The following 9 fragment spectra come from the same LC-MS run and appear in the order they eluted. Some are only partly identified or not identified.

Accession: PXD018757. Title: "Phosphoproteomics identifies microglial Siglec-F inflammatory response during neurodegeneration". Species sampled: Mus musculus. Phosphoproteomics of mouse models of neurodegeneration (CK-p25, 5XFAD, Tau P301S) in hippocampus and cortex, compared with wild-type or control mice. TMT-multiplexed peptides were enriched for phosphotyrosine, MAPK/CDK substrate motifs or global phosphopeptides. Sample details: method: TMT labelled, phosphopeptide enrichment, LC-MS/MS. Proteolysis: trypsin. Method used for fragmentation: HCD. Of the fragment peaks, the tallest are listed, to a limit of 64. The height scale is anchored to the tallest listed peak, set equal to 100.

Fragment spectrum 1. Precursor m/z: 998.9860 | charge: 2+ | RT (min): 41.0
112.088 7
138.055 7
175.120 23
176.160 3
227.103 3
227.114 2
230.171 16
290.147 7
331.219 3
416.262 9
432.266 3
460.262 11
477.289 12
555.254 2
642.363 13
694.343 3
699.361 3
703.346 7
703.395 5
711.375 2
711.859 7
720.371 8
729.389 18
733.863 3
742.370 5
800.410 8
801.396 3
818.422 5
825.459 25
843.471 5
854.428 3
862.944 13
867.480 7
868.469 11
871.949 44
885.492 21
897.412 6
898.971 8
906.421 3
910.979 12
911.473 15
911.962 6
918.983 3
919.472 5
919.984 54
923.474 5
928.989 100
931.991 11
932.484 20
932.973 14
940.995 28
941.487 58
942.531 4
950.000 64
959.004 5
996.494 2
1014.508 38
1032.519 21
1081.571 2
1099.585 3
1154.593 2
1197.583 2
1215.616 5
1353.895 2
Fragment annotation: R-NH3 immonium = 112.088 | y1 = 175.120 | tag ion = 230.171 | b1 = 331.219 | y3 = 416.262 | a2 = 432.266 | b2 = 460.262 | y5 = 642.363 | b4 = 703.395 | y12-H3PO4^2 = 720.371 | b11-H3PO4^2 = 742.370 | b5-H2O = 800.410 | b5-NH3 = 801.396 | b5 = 818.422 | b13-H3PO4^2 = 862.944 | y7-H3PO4 = 867.480 | precursor-H3PO4^2 = 950.000 | b7-H2O = 1014.508 | b7 = 1032.519 | y9-H3PO4 = 1081.571
Plausible peptides:
#1 (tmt)-TESRDVDS(ph)RPEIQR - fairly high
Elemental formula: C75[13C]4H135N25[15N]O32P; Monoisotopic mass: 1995.9578 Da; Intensity explained: 32%; Cleavages seen: 8 of 13

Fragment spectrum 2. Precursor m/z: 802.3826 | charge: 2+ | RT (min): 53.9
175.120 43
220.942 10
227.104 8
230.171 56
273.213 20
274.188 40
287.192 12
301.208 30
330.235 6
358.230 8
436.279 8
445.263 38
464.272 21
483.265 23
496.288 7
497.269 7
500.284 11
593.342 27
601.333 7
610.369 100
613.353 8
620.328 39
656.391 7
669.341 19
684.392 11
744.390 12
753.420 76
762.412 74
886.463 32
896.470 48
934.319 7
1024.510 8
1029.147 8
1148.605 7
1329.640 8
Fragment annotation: y1 = 175.120 | tag ion = 230.171 | a1 = 273.213 | y2 = 274.188 | b1 = 301.208 | a2 = 436.279 | b2 = 464.272 | y4 = 500.284 | y5 = 601.333 | b4-H3PO4 = 620.328 | y8 = 886.463
Plausible peptides:
#1 (tmt)-AYSS(ph)PSTTPEVR - medium
#2 (tmt)-AYS(ph)SPSTTPEVR - very low
The site of the modification is ambiguous.

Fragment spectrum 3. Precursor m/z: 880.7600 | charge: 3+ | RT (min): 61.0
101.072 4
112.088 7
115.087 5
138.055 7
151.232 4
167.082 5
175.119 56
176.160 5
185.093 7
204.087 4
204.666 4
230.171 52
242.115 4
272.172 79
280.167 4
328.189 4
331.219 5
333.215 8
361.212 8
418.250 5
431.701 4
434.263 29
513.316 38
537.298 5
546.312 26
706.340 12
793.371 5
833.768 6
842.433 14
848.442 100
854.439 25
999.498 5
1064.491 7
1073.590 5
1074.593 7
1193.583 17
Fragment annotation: Q immonium = 101.072 | R-NH3 immonium = 112.088 | y1 = 175.119 | tag ion = 230.171 | SPG internal = 242.115 | b1 = 331.219 | b2 = 418.250 | y7^2 = 434.263 | y4 = 513.316 | b3 = 546.312 | b4 = 706.340 | b5 = 793.371 | b8 = 1064.491
Plausible peptides:
#1 (tmt)-TSQC(cam)SSPSLSTSPGS(ph)PTRPQIR - low
#2 (tmt)-TSQC(cam)SSPSLSTS(ph)PGSPTRPQIR - very low
#3 (tmt)-TSQC(cam)SS(ph)PSLSTSPGSPTRPQIR - very low
#4 (tmt)-TSQC(cam)SSPSLS(ph)TSPGSPTRPQIR - very low
The site of the modification is ambiguous.

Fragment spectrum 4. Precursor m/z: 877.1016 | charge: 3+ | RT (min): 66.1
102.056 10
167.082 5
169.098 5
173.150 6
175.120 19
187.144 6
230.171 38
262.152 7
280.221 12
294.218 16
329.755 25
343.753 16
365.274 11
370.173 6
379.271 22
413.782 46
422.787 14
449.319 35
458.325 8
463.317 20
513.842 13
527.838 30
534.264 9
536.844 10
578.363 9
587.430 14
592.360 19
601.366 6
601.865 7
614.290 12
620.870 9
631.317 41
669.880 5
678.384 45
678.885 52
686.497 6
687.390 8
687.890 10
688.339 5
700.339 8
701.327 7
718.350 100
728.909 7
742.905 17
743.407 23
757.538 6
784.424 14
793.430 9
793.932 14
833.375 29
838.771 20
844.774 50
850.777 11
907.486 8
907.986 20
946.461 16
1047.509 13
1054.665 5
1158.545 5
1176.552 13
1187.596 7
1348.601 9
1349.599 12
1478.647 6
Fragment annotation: E immonium = 102.056 | y1 = 175.120 | tag ion = 230.171 | y2 = 262.152 | b1^2 = 294.218 | b2^2 = 343.753 | PGSQ internal = 370.173 | b3^2 = 379.271 | b4-H3PO4^2 = 413.782 | b5-H3PO4^2 = 463.317 | b6-H3PO4^2 = 527.838 | y5 = 534.264 | b1 = 587.430 | b7-H3PO4^2 = 592.360 | y6-NH3 = 614.290 | b8-H3PO4^2 = 620.870 | y6 = 631.317 | b9-H3PO4^2 = 678.384 | b9-H3PO4^2+i = 678.885 | b2 = 686.497 | y7-H2O = 700.339 | y7-NH3 = 701.327 | y7 = 718.350 | b10-H3PO4^2 = 742.905 | b10-H3PO4^2+i = 743.407 | b3 = 757.538 | b11-H3PO4^2 = 793.430 | b11-H3PO4^2+i = 793.932 | y8 = 833.375 | b13-H3PO4^2 = 907.486 | y9 = 946.461 | y10 = 1047.509 | b6-H3PO4 = 1054.665 | y11-H2O = 1158.545 | y11 = 1176.552 | y13 = 1348.601 | y13+i = 1349.599
Plausible peptides:
#1 (tmt)-K(tmt)VAS(ph)VEEGDETLDSPGSQSR - high
Elemental formula: C100[13C]8H180N27[15N]2O44P; Monoisotopic mass: 2628.2686 Da; Intensity explained: 69%; Cleavages seen: 13 of 19

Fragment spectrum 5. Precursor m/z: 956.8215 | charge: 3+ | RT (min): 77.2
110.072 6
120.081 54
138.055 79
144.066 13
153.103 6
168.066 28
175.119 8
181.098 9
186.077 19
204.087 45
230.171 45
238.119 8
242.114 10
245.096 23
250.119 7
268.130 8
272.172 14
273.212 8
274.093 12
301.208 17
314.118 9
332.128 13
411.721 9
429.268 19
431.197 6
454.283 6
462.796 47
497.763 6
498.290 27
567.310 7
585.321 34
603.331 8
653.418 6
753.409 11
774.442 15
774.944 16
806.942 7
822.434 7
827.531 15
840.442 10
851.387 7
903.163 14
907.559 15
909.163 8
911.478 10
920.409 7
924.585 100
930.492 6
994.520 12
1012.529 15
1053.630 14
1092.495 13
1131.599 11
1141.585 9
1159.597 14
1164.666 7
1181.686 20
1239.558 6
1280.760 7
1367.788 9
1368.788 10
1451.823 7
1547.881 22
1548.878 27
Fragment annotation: F immonium = 120.081 | y1 = 175.119 | tag ion = 230.171 | PM(ox) internal = 245.096 | y2 = 272.172 | a1 = 273.212 | b1 = 301.208 | PM(ox)S-H2O internal = 314.118 | PM(ox)S internal = 332.128 | b2 = 429.268 | PM(ox)SV internal = 431.197 | y6-NH3^2 = 454.283 | y6^2 = 462.796 | b3-H2O = 498.290 | b4-H3PO4 = 585.321 | PPTK(tmt) internal = 653.418 | b6-H3PO4 = 753.409 | y5 = 827.531 | b7-H3PO4 = 840.442 | b6 = 851.387 | y6-NH3 = 907.559 | b8-H3PO4 = 911.478 | b7-H2O = 920.409 | y6 = 924.585 | y14^2 = 930.492 | b9-H3PO4 = 1012.529 | y7 = 1053.630 | b9-H2O = 1092.495 | b10-H3PO4 = 1159.597 | y8-NH3 = 1164.666 | y8 = 1181.686 | b10-H2O = 1239.558 | y9 = 1280.760 | y10 = 1367.788 | y10+i = 1368.788 | y12-CH4SO = 1547.881 | y12-CH4SO+i = 1548.878
Plausible peptides:
#1 (tmt)-AQSS(ph)PASATFPM(ox)SVQEPPTK(tmt)PR - low
#2 (tmt)-AQS(ph)SPASATFPM(ox)SVQEPPTK(tmt)PR - low
The site of the modification is ambiguous.

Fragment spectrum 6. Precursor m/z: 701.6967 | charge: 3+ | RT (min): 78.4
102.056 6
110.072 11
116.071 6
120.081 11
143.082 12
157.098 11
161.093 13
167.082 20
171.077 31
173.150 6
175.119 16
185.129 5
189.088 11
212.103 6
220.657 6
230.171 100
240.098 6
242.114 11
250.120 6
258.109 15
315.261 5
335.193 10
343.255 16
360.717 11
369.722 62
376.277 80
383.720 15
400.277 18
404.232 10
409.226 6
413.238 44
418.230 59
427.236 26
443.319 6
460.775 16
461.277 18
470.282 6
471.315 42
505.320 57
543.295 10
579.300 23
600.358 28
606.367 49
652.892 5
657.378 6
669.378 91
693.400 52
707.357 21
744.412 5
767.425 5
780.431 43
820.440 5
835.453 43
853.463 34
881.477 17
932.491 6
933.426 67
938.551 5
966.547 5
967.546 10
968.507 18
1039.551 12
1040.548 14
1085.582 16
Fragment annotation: E immonium = 102.056 | ST-CO internal = 161.093 | ST-H2O internal = 171.077 | IA internal = 185.129 | ST internal = 189.088 | tag ion = 230.171 | GAE-H2O internal = 240.098 | GAE internal = 258.109 | a1 = 315.261 | b1 = 343.255 | y1 = 376.277 | b2 = 400.277 | a3 = 443.319 | b3 = 471.315 | y2 = 505.320 | b4 = 600.358 | y3 = 606.367 | b5-H3PO4 = 669.378 | y4 = 693.400 | y5 = 780.431 | b7-H3PO4 = 853.463 | y6 = 881.477 | b7-H2O = 933.426 | b8-H3PO4 = 966.547 | y7 = 968.507 | y8 = 1039.551 | y8+i = 1040.548
Plausible peptides:
#1 (tmt)-LGAES(ph)PSIASTSSTEK(tmt) - high
Elemental formula: C80[13C]8H150N19[15N]2O35P; Monoisotopic mass: 2102.0550 Da; Intensity explained: 60%; Cleavages seen: 12 of 15

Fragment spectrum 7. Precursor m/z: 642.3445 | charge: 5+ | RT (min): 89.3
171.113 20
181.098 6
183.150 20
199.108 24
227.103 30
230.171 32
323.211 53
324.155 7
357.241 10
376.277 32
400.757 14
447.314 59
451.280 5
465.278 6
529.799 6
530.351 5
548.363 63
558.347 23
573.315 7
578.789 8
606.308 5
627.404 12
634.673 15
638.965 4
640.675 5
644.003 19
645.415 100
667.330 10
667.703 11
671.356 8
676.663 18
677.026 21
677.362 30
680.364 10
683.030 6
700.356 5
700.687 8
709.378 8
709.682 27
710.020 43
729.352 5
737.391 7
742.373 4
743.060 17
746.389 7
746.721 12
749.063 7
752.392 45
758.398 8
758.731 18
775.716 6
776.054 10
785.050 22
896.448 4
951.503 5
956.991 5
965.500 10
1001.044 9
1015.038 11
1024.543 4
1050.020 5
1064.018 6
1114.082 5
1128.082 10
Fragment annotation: GL internal = 171.113 | PT-H2O internal = 181.098 | PT internal = 199.108 | PE internal = 227.103 | tag ion = 230.171 | y4^2 = 323.211 | PEP internal = 324.155 | b3-H3PO4^2 = 357.241 | y1 = 376.277 | b4-H3PO4^2 = 400.757 | y2 = 447.314 | b5-H3PO4^2 = 465.278 | b6-H3PO4^2 = 529.799 | y3-H2O = 530.351 | y3 = 548.363 | b7-H3PO4^2 = 573.315 | b6^2 = 578.789 | y4-H2O = 627.404 | b13^3 = 638.965 | y4 = 645.415 | b14^3 = 676.663 | b9-H3PO4^2 = 680.364 | b15^3 = 709.682 | b15^3+i = 710.020 | b9^2 = 729.352 | b17^3 = 785.050 | b14-H3PO4^2 = 965.500 | b15-H3PO4^2 = 1015.038 | b15^2 = 1064.018 | b17-H3PO4^2 = 1128.082
Plausible peptides:
#1 (tmt)-K(tmt)GS(ph)SEESVDEDRGLVPEPLPTAK(tmt) - medium
#2 (tmt)-K(tmt)GSS(ph)EESVDEDRGLVPEPLPTAK(tmt) - very low
The site of the modification is ambiguous.

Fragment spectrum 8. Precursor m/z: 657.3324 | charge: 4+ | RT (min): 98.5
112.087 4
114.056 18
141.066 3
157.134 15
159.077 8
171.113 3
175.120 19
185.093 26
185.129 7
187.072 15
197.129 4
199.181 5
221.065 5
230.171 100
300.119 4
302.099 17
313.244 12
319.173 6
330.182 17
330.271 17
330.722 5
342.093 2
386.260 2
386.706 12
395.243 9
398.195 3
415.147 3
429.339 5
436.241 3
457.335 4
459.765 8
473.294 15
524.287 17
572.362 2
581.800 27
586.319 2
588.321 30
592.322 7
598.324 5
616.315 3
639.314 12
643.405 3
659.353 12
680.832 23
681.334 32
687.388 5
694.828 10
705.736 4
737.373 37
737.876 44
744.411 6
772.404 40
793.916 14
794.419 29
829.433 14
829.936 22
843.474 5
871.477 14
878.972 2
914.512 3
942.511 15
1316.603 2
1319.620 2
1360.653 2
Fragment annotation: R-NH3 immonium = 112.087 | b1 = 114.056 | y1 = 175.120 | b2 = 185.093 | tag ion = 230.171 | b3 = 300.119 | ADD internal = 302.099 | y3^2 = 330.722 | b5^2 = 386.706 | y4^2 = 395.243 | b4 = 415.147 | b6^2 = 436.241 | y5^2 = 459.765 | y6^2 = 524.287 | DK(tmt)V internal = 572.362 | y7^2 = 581.800 | DDK(tmt) internal = 588.321 | y8^2 = 639.314 | y3-NH3 = 643.405 | ADDK(tmt) internal = 659.353 | y9-H3PO4^2 = 680.832 | y9-H3PO4^2+i = 681.334 | DDK(tmt)V internal = 687.388 | y10-H3PO4^2 = 737.373 | y10-H3PO4^2+i = 737.876 | a5 = 744.411 | b5 = 772.404 | y11-H3PO4^2 = 793.916 | y12-H3PO4^2 = 829.433 | y12-H3PO4^2+i = 829.936 | a6 = 843.474 | b6 = 871.477 | y13-H3PO4^2 = 878.972 | a7 = 914.512 | b7 = 942.511 | y9-H3PO4 = 1360.653
Plausible peptides:
#1 (ac)-AADDK(tmt)VAILT(ph)DDEEEQK(tmt)R - high
Elemental formula: C102[13C]8H183N26[15N]2O43P; Monoisotopic mass: 2625.2941 Da; Intensity explained: 74%; Cleavages seen: 14 of 17

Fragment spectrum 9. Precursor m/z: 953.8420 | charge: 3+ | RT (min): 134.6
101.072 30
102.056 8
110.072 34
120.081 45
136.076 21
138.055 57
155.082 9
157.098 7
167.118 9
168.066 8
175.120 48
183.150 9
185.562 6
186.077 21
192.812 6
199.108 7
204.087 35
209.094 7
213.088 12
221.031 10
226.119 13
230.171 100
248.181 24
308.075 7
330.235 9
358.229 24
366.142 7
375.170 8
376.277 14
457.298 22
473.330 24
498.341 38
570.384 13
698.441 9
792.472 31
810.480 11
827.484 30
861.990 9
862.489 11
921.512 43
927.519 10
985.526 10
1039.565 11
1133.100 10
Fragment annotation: Q immonium = 101.072 | E immonium = 102.056 | F immonium = 120.081 | y1 = 175.120 | tag ion = 230.171 | a1 = 330.235 | b1 = 358.229 | b2 = 457.298 | y4 = 498.341 | b3 = 570.384 | b4 = 698.441 | y7-H3PO4 = 792.472 | b5 = 827.484 | y15-H3PO4^2 = 861.990 | y15-H3PO4^2+i = 862.489 | b15^2 = 985.526 | b7 = 1039.565
Plausible peptides:
#1 (tmt)-QVLQEPDFAQSLLRDPNT(ph)PIIR - fairly high
Elemental formula: C121[13C]4H205N33[15N]O40P; Monoisotopic mass: 2858.4894 Da; Intensity explained: 51%; Cleavages seen: 9 of 21